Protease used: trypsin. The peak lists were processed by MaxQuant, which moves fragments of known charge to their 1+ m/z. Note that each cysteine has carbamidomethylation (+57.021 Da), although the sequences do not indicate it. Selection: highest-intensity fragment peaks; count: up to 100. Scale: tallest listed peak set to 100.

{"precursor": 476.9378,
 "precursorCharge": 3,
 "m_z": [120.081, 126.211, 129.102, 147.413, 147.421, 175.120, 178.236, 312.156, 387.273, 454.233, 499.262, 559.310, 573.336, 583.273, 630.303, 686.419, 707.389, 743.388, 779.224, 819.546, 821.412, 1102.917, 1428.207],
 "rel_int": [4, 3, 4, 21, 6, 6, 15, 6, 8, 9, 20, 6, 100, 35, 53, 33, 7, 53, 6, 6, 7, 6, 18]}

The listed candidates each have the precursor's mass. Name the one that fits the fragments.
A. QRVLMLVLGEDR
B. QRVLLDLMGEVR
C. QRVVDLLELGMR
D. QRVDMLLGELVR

Answer: D (QRVDMLLGELVR).

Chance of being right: 99%
Peak labels:
175.120 → y1
387.273 → y3
499.262 → b4
573.336 → y5
630.303 → b5
686.419 → y6
743.388 → b6